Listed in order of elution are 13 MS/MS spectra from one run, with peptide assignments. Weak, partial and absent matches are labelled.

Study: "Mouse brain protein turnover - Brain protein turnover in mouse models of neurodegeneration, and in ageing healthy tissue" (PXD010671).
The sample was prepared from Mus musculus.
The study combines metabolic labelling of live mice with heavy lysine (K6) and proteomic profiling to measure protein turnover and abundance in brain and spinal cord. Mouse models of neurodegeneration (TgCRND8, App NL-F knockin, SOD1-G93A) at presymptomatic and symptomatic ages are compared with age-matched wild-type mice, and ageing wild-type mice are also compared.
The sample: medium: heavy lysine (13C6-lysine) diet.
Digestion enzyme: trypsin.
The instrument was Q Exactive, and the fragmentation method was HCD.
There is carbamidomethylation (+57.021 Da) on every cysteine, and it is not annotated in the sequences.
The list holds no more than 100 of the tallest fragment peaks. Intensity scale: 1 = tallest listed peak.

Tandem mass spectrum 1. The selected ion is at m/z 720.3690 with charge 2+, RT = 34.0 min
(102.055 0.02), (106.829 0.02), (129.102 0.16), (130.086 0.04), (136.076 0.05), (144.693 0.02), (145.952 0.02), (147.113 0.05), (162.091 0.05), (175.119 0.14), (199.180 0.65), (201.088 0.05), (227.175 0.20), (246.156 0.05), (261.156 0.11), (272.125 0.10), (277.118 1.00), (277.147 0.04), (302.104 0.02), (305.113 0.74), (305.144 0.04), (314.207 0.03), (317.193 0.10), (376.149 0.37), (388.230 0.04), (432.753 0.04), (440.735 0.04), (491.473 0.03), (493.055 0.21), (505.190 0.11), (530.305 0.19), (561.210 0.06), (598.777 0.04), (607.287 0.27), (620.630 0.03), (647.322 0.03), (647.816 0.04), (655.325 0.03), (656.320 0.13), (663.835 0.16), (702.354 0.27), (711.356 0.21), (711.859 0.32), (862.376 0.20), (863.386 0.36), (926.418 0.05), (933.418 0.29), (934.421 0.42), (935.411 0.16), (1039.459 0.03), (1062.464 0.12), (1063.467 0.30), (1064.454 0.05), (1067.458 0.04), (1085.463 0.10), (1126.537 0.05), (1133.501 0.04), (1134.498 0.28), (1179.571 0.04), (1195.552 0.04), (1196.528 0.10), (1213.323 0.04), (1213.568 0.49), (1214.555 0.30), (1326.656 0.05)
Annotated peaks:
147.113 y1+ +K
261.156 y2+ +N
926.418 y7+
1126.537 y9+ +SI
1213.568 y10+ +S
607.287 y10++
1326.656 y11+ +I
663.835 y11++
227.175 b2+ +II
314.207 b3+ +S
1179.571 b10+
647.322 b11++ +N
129.102 y1-H2O+
130.086 y1-NH3+
1195.552 y10-H2O+
1196.528 y10-NH3+
598.777 y10-NH3++
655.325 y11-NH3++
199.180 a2+
711.356 precursor-H2O++
711.859 precursor-NH3++
102.055 imm E
Sequence: IISSIEQKEENK, carrying a sodium ion in place of a proton (+21.982 Da) at an undetermined site (90%)
Species: Mus musculus

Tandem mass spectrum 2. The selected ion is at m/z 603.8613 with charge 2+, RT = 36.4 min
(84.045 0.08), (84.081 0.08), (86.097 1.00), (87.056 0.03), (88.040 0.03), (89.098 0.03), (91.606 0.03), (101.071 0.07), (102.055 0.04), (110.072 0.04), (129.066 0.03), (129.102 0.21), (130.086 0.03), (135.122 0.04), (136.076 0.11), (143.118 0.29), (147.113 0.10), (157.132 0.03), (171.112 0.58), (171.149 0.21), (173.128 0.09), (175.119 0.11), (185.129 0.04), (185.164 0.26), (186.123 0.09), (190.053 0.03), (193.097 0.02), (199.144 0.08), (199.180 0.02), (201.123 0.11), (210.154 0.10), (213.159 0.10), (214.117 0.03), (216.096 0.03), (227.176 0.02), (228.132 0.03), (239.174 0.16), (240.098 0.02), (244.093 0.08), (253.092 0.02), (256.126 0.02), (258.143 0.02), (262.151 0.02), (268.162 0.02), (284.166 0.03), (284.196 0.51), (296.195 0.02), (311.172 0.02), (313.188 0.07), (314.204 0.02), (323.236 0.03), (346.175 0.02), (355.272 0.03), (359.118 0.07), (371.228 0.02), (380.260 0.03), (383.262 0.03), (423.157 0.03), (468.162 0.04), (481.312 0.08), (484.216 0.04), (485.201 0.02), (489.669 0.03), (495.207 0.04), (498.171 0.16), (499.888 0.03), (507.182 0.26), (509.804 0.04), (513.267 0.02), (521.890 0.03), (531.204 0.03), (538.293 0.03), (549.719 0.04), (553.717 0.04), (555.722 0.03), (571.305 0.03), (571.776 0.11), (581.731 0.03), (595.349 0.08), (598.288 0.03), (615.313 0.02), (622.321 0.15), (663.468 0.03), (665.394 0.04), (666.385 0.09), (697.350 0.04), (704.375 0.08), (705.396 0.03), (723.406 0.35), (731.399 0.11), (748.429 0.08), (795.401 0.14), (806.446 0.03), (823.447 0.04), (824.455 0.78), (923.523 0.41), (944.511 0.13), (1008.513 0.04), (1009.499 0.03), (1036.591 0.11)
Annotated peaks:
210.154 y2+ +GK[Label:13C(6)]
323.236 y3+ +I
380.260 y4+ +G
595.349 y6+ +NT
666.385 y7+ +A
723.406 y8+ +G
824.455 y9+ +T
923.523 y10+ +V
171.112 b2+ +VA
284.196 b3+ +I
383.262 b4+ +V
135.122 y1-H2O+
705.396 y8-H2O+
806.446 y9-H2O+
509.804 y11-H2O++
143.118 a2+
355.272 a4+
101.071 int(GA-CO)
129.066 int(GA)
157.132 int(AI-CO)
173.128 int(VT-CO)
185.129 int(AI)
185.164 int(IV-CO)
201.123 int(VT)
213.159 int(IV)
216.096 int(NT)
228.132 int(GIG)
258.143 int(VTG)
296.195 int(IVT-H2O)
314.204 int(IVT)
371.228 int(IVTG)
86.097 imm L/I
87.056 imm N
Sequence: VAIVTGANTGIGK[Label:13C(6)] (99%)
Mods: a heavy SILAC label on K13
Error: +0.4 ppm
Bond coverage: 9 of 12
Species: Mus musculus
Residues whose order the peaks leave open: V1-A2, N8-T9, G12-K13

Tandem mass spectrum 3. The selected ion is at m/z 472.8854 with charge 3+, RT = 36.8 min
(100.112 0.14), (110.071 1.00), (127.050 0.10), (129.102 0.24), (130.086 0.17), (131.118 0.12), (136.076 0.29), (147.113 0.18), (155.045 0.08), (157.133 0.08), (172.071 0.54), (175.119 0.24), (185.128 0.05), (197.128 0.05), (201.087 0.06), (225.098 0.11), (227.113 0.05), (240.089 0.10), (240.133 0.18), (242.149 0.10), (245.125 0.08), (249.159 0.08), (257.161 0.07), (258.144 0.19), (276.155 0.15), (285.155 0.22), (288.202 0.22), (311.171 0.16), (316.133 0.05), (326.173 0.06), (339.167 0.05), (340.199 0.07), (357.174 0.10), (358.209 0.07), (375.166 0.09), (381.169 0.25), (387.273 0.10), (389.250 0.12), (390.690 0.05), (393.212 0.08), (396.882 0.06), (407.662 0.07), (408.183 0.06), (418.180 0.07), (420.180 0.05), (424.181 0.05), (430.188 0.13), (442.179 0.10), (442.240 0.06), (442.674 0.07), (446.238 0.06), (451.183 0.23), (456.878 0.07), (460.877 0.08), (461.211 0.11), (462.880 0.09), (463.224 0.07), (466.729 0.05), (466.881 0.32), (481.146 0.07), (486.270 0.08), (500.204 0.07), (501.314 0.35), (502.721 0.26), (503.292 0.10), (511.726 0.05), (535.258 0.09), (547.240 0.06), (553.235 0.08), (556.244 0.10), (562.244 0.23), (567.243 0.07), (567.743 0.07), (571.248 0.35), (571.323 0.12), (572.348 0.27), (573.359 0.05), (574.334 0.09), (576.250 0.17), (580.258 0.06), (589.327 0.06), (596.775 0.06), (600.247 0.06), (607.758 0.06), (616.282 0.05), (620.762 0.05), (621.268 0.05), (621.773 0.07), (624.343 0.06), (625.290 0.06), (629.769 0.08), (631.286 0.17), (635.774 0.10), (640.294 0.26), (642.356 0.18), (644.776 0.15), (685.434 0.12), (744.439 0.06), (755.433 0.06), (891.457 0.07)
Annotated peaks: -
Sequence: none found

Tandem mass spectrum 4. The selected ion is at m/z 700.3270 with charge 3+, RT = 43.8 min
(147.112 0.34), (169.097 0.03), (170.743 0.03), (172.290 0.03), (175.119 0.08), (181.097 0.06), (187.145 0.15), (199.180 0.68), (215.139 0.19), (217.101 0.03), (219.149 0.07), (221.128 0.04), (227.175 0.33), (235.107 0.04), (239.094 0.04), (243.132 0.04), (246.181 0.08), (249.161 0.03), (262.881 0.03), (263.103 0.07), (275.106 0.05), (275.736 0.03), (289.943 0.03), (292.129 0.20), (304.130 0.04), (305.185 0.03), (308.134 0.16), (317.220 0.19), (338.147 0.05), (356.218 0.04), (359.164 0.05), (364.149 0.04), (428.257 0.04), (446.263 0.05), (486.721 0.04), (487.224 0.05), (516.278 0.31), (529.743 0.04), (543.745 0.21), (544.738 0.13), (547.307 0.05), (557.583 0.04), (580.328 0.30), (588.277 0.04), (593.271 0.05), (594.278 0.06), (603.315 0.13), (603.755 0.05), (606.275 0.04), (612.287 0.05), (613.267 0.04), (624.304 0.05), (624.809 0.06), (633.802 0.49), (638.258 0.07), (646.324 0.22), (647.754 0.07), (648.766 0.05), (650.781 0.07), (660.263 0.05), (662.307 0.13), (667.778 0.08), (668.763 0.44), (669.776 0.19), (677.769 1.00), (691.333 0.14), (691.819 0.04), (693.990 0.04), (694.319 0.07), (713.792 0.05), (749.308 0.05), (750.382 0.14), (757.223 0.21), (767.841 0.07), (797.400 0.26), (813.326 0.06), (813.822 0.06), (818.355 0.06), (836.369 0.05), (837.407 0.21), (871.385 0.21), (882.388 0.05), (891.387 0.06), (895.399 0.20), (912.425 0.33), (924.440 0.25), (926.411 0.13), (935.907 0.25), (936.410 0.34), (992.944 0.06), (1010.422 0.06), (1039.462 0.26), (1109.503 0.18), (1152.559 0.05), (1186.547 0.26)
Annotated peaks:
147.112 y1+ +K
246.181 y2+ +V
317.220 y3+ +A
446.263 y4+ +E
547.307 y5+ +T
797.400 y7+ +SY
912.425 y8+ +D
691.819 y12++
227.175 b2+ +LL
356.218 b3+ +E
359.164 b6++ +AHE[Cation:Al]
544.738 b9++ +EQN
594.278 b10++ +V
428.257 y4-H2O+
895.399 y8-NH3+
818.355 b14-H2O++
199.180 a2+
694.319 precursor-H2O+++
338.147 int(EAH)
Sequence: LLEAHEEQNVDSYTEAVK, carrying an aluminium ion in place of three protons (+23.958 Da) at an undetermined site (90%)
Species: Mus musculus

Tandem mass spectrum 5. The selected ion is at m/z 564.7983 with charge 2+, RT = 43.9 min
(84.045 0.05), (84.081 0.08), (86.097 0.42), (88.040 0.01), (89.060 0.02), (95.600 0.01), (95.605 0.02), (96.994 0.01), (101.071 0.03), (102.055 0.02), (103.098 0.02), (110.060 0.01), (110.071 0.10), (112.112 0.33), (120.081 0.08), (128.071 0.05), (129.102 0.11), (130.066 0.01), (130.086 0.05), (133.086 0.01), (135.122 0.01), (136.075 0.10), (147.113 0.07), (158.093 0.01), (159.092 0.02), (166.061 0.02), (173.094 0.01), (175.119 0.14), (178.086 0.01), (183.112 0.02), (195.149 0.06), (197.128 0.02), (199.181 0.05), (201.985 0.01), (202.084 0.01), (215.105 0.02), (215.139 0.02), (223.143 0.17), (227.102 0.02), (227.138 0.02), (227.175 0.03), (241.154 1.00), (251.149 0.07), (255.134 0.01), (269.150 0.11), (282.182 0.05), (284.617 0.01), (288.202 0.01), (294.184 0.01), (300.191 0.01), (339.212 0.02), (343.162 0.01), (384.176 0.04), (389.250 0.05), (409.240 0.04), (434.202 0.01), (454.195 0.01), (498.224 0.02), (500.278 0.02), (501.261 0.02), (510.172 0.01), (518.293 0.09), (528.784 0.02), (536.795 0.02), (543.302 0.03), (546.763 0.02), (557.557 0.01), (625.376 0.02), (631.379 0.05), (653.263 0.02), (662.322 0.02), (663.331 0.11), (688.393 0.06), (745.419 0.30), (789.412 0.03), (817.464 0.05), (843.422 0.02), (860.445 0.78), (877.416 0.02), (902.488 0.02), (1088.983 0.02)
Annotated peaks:
175.119 y1+ +R
288.202 y2+ +L
389.250 y3+ +T
518.293 y4+ +E
631.379 y5+ +L
688.393 y6+ +G
745.419 y7+ +G
860.445 y8+ +D
269.150 b2+ +[Delta:H(2)C(2)]-EI
384.176 b3+ +D
498.224 b5+ +GG
158.093 y1-NH3+
500.278 y4-H2O+
501.261 y4-NH3+
843.422 y8-NH3+
128.071 a1+
241.154 a2+
197.128 int(TL-H2O)
215.139 int(TL)
343.162 int(IDGG)
84.045 imm E-H2O
86.097 imm L/I
88.040 imm D
102.055 imm E
Sequence: [Delta:H(2)C(2)]-EIDGGLETLR (90%)
Mods: an acetaldehyde adduct on the N-terminus
Error: -0.2 ppm
Bond coverage: 8 of 9
Residues whose order the peaks leave open: E1-I2

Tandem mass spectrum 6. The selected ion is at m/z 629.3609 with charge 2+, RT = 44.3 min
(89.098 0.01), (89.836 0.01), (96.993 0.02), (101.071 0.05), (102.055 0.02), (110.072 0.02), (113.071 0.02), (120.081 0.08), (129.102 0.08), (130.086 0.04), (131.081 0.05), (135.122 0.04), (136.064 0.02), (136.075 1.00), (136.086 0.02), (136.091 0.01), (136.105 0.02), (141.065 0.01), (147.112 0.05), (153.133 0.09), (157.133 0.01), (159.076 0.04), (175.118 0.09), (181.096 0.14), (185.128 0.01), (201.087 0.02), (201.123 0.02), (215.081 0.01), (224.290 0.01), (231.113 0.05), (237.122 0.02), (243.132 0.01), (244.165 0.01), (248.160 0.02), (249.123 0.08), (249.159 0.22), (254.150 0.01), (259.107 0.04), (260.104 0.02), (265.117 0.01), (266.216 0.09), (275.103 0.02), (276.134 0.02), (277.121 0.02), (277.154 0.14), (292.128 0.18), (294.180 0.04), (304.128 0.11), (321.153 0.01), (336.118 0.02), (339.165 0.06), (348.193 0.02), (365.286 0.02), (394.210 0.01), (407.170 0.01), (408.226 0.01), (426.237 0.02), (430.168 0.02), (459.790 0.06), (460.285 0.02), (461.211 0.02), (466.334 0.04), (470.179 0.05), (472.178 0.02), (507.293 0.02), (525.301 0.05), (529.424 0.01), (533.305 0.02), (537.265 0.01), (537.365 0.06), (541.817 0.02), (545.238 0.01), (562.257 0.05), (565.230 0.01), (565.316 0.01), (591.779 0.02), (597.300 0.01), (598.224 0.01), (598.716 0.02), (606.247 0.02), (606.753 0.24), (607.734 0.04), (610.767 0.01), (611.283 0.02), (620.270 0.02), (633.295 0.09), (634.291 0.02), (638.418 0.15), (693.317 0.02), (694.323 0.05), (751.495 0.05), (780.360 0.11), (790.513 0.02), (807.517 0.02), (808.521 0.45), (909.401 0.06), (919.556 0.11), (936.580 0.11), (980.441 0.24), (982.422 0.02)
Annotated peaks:
153.133 y1+ +K[Label:13C(6)]
266.216 y2+ +L
365.286 y3+ +V
466.334 y4+ +T
537.365 y5+ +A
638.418 y6+ +T
751.495 y7+ +L
808.521 y8+ +G
936.580 y9+ +Q
159.076 b2+ +GT
135.122 y1-H2O+
136.105 y1-NH3+
790.513 y8-H2O+
919.556 y9-NH3+
459.790 y9-H2O++
460.285 y9-NH3++
541.817 y10-NH3++
141.065 b2-H2O+
304.128 b3-H2O+
131.081 a2+
201.123 int(TV)
237.122 int(TY-CO)
265.117 int(TY)
292.128 int(YQ)
101.071 imm Q
136.075 imm Y
Sequence: GTYQGLTATVLK[Label:13C(6)] (99%)
Mods: a heavy SILAC label on K12
Error: +0.1 ppm
Bond coverage: 10 of 11
Species: Mus musculus
Residues whose order the peaks leave open: G1-T2

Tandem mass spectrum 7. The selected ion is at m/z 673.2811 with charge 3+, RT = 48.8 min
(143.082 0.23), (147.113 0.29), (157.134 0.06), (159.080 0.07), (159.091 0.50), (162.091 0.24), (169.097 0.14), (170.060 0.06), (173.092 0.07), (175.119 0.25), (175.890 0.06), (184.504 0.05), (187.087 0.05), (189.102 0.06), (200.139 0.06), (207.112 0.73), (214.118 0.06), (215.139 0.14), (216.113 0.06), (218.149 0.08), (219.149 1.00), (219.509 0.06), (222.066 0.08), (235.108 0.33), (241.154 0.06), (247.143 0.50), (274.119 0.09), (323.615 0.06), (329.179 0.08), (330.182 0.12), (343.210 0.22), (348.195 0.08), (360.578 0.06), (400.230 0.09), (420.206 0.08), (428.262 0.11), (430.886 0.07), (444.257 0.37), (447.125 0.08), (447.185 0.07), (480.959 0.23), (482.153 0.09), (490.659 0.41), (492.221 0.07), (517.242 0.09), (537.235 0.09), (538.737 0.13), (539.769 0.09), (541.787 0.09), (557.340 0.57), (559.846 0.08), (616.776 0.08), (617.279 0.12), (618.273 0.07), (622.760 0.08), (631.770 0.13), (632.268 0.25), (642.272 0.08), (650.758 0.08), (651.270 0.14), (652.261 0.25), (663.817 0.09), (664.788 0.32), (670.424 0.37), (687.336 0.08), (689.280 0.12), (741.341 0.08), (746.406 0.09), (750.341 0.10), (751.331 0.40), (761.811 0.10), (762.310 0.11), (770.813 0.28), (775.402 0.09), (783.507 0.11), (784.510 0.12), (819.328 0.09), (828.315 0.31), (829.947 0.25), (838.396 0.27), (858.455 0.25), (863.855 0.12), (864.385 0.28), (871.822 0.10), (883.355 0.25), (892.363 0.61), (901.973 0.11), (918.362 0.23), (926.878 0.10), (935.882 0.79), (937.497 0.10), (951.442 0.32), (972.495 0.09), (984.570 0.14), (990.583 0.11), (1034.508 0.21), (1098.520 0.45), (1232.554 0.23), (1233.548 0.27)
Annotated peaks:
147.113 y1+ +K
218.149 y2+ +A
741.341 y7+
838.396 y8+ +P
631.770 y12++
689.280 y13++ +D
770.813 y14++ +Y
863.855 y15++ +W
892.363 y16++ +G
935.882 y17++ +S
235.108 b2+ +FS
200.139 y2-H2O+
329.179 y3-H2O+
622.760 y12-H2O++
761.811 y14-H2O++
762.310 y14-NH3++
883.355 y16-H2O++
926.878 y17-H2O++
274.119 b3-H2O+
207.112 a2+
159.091 imm W
Sequence: FSGWYDADLSPAGHEEAK with a potassium ion in place of a proton (+37.956 Da) (unlocalised) (90%)
Species: Mus musculus

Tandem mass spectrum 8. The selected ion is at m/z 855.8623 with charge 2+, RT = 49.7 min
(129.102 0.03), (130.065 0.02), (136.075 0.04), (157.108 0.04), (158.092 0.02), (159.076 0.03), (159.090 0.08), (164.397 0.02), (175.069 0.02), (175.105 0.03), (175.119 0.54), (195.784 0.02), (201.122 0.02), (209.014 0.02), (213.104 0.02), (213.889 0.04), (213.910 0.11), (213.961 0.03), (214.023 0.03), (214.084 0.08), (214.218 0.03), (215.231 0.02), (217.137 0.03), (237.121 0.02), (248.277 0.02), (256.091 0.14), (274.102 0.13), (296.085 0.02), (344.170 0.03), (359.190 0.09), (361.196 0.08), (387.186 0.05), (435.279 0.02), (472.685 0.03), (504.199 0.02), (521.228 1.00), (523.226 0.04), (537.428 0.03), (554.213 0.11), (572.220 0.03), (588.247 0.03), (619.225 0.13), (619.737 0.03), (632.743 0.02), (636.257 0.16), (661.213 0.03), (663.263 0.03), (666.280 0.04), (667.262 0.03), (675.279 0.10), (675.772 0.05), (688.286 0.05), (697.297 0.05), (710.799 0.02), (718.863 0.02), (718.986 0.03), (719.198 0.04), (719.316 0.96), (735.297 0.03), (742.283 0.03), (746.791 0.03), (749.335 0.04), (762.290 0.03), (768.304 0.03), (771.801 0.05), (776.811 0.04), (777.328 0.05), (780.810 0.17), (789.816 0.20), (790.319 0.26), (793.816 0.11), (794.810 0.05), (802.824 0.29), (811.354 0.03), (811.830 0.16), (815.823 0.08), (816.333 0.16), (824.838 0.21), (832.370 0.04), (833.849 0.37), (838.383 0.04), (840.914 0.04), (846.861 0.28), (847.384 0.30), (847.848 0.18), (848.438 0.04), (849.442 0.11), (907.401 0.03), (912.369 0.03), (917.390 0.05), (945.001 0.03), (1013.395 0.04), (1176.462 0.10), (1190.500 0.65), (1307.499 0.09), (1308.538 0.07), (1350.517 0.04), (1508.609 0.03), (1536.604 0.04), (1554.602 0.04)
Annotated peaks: -
Sequence: no peptide assigned

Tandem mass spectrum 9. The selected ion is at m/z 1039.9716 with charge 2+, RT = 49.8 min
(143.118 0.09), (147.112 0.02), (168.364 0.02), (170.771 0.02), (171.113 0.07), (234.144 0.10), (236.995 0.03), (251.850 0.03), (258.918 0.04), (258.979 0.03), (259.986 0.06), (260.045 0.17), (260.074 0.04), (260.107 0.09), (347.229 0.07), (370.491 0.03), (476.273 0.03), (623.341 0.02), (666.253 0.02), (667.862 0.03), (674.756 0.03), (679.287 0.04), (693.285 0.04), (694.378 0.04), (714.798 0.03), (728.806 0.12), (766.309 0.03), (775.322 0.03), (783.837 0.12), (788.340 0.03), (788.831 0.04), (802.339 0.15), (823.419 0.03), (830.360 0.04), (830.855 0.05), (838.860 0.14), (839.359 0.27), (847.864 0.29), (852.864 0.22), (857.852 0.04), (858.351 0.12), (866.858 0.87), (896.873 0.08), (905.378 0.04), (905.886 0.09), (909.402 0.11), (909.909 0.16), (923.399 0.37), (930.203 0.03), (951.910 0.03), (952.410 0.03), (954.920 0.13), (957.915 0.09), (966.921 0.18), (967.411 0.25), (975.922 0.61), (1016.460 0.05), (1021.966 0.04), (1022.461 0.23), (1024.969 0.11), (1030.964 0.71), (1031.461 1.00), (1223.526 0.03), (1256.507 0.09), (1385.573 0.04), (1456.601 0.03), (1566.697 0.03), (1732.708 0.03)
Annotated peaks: -
Sequence: no confident match

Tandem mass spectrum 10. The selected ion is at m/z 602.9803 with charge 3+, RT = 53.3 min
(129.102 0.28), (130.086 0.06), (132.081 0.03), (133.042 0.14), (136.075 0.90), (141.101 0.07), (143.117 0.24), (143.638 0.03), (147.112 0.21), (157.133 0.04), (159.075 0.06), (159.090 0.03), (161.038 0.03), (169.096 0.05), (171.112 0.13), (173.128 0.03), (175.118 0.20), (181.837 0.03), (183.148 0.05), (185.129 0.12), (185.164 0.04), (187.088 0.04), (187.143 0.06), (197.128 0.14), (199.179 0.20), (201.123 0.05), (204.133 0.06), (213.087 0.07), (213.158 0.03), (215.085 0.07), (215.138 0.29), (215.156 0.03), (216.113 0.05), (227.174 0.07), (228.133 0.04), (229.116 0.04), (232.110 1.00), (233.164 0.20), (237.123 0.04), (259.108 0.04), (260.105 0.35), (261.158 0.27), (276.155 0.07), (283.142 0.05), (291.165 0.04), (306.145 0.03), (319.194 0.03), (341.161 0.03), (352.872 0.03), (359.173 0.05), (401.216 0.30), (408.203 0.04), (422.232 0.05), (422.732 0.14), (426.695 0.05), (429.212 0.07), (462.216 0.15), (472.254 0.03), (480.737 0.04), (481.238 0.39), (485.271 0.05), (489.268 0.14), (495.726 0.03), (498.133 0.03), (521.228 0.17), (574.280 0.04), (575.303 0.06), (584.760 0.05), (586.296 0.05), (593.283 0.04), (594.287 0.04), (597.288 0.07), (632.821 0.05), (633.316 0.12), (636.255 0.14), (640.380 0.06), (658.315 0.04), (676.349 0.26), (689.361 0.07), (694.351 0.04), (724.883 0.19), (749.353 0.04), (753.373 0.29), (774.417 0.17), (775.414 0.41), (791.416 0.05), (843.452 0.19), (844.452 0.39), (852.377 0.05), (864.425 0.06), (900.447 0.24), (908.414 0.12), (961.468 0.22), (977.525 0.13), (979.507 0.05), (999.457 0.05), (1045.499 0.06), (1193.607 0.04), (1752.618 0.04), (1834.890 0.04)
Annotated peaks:
147.112 y1+ +K
204.133 y2+ +G
291.165 y3+ +S
1193.607 y11+
632.821 y12++ +A
689.361 y13++ +L
724.883 y14++ +A
774.417 y15++ +V
260.105 b2+ +CV
359.173 b3+ +V
852.377 b8+
129.102 y1-H2O+
130.086 y1-NH3+
341.161 b3-H2O+
133.042 a1+
232.110 a2+
Sequence: CVVALATDPNILNLSGK, carrying a sodium ion in place of a proton (+21.982 Da) at an undetermined site (75%); alternatively anything else (25%)

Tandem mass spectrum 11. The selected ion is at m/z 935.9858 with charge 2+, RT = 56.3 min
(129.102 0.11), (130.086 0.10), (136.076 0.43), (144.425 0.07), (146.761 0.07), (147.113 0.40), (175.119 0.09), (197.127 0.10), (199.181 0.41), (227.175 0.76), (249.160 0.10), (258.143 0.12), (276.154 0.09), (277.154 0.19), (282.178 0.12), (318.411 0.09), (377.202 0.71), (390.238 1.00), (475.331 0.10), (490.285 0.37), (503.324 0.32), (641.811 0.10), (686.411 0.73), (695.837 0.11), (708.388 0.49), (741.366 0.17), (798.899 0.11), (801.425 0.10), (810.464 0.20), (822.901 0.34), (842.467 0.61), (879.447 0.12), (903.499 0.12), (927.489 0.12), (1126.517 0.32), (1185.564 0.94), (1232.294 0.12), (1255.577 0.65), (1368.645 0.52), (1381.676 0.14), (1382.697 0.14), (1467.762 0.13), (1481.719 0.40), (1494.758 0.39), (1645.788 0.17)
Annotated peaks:
147.113 y1+ +K
276.154 y2+ +E
377.202 y3+ +T
490.285 y4+ +I
686.411 y6+ +PV
801.425 y7+ +D
1126.517 y10+ +STD[Cation:Na]
1255.577 y11+ +E
1368.645 y12+ +L
1481.719 y13+ +L
741.366 y13++
822.901 y14++ +Y
879.447 y15++ +L
227.175 b2+ +LL
390.238 b3+ +Y
503.324 b4+ +L
1185.564 b10+
1381.676 b12+ +PV
1494.758 b13+ +I
129.102 y1-H2O+
130.086 y1-NH3+
258.143 y2-H2O+
199.181 a2+
927.489 precursor-NH3++
197.127 int(PV)
249.160 int(LY-CO)
277.154 int(LY)
136.076 imm Y
Sequence: LLYLLESTDDPVITEK, carrying a sodium ion in place of a proton (+21.982 Da) at an undetermined site (90%)
Species: Mus musculus

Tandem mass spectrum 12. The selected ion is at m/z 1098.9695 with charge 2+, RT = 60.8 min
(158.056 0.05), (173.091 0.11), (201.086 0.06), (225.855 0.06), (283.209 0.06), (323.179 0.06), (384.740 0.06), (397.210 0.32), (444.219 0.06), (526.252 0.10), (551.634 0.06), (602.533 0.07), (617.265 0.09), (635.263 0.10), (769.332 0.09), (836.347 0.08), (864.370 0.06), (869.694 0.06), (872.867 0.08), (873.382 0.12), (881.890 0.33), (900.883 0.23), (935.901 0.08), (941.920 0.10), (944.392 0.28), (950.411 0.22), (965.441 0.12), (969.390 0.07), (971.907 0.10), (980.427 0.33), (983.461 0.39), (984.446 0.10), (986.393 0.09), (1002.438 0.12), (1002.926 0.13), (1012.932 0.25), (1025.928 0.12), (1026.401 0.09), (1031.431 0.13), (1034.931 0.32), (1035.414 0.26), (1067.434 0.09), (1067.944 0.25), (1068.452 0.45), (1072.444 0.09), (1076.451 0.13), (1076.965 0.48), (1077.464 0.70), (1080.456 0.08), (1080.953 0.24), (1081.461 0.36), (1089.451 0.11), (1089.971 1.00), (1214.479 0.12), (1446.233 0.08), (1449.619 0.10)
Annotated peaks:
397.210 y3+ +SYK
526.252 y4+ +E
769.332 y6+ +NE
983.461 y8+ +TL
1449.619 y12+
881.890 y15++ +EAI
1012.932 y17++ +FD
173.091 b2+ +TA
635.263 b6+
986.393 b9+ +IAE[Cation:Ca]
1214.479 b11+ +LD
965.441 y8-H2O+
872.867 y15-H2O++
873.382 y15-NH3++
617.265 b6-H2O+
1081.461 b10-H2O+
1089.971 precursor-H2O++
Sequence: TAFDEAIAELDTLNEESYK + a calcium ion in place of two protons (+37.947 Da) (site open) (90%)
Species: Mus musculus

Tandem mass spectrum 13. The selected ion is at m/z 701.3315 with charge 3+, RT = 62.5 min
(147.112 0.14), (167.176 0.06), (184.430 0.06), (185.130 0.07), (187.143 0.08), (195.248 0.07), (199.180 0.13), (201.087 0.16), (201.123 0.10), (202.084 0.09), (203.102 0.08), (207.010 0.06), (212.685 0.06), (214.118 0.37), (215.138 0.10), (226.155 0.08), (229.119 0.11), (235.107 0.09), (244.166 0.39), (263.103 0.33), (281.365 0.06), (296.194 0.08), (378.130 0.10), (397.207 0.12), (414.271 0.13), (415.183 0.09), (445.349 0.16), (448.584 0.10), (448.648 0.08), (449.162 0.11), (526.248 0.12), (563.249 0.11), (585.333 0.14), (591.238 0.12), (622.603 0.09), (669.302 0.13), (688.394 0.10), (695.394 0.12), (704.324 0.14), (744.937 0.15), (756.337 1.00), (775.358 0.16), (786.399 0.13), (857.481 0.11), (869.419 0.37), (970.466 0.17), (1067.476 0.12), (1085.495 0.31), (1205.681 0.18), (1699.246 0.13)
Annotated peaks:
147.112 y1+ +K
397.207 y3+ +SY
526.248 y4+ +E
669.302 y5+ +E[Methyl]
756.337 y6+ +S
869.419 y7+ +L
970.466 y8+ +T
1085.495 y9+ +D
591.238 b6+
704.324 b7+ +I
775.358 b8+ +A
1067.476 y9-H2O+
378.130 int(FDD)
415.183 int(DDAI)
449.162 int(AFDD)
Sequence: AAFDDAIAELDTLSE[Methyl]ESYK (85%); alternatively anything else (15%)
Mods: methylation on E15
Error: -0.6 ppm
Bond coverage: 11 of 18
Species: Mus musculus
Residues whose order the peaks leave open: A1-A6, E9-L10, S17-Y18